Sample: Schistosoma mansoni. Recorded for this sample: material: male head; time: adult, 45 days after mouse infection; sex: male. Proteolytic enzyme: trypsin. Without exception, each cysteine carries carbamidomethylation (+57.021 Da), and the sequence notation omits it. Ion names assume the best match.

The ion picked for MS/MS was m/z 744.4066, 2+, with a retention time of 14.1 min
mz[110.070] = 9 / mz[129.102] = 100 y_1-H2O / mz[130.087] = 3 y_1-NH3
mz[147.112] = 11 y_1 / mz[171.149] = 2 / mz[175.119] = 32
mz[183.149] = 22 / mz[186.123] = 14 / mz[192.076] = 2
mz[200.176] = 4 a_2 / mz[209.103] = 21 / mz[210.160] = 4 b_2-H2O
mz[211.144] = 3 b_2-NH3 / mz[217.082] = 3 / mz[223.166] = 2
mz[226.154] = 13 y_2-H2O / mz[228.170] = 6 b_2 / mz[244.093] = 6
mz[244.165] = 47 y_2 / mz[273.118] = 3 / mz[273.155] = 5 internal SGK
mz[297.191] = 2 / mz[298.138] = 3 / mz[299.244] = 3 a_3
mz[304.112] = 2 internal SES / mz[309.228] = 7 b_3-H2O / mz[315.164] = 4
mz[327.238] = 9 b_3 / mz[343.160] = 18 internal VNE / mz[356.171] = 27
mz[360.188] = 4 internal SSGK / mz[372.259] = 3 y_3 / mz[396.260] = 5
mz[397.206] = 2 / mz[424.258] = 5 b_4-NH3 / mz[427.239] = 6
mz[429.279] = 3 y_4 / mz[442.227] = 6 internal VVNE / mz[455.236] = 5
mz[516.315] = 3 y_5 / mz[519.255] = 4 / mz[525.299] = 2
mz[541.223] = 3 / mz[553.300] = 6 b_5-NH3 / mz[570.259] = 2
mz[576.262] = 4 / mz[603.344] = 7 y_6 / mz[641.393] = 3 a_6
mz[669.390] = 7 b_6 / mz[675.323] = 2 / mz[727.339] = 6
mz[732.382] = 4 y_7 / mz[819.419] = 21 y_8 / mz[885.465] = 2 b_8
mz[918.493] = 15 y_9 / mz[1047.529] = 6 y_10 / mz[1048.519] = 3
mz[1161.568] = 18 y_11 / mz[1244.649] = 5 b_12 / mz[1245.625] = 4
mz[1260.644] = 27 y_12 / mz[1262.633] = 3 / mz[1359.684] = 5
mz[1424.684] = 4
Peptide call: KVVNEVSESSGKPK 99%
PTMs: none; Elemental formula: C63H110N18O23; Explained intensity: 64%; Cleavages seen: 12 of 13; Measured neutral mass: 1486.799 Da; Residues whose order the peaks leave open: K1-V2